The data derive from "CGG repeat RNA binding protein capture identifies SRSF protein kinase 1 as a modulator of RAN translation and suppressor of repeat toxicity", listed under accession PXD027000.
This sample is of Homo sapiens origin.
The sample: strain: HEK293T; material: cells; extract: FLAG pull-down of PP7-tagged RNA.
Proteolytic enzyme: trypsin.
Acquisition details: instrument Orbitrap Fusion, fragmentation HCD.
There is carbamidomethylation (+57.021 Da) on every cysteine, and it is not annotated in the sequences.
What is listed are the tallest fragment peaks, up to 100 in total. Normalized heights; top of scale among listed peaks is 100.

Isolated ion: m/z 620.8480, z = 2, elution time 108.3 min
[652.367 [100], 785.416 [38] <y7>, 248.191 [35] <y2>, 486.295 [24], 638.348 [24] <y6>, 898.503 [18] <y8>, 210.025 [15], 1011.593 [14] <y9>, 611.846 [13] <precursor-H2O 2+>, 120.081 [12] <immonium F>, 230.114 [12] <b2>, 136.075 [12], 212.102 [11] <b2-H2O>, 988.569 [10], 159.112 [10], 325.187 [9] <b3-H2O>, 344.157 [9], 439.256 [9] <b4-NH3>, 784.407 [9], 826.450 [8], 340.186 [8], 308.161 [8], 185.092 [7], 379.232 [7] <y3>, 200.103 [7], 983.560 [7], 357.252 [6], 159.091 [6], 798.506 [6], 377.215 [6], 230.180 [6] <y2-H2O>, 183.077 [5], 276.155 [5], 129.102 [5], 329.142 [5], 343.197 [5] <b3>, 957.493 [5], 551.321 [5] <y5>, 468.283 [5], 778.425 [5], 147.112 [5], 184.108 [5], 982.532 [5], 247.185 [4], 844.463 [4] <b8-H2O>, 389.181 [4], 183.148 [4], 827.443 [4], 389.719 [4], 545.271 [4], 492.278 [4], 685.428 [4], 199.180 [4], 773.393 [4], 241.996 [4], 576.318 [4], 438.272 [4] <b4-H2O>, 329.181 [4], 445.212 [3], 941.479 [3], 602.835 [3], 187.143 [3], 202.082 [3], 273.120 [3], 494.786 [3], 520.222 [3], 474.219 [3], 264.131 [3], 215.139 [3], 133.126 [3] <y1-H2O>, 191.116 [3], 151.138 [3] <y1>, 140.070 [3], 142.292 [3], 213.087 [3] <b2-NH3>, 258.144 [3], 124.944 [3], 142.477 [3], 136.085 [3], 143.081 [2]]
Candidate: QTLLFSATMPK(+4.03)
ID confidence: very strong, 99%
Other possibilities: nothing close
Monoisotopic mass: 1239.6835 Da
Precursor error: -1.7 ppm
Matched intensity: 36%
Bonds covered: 8 of 10
Organism: Homo sapiens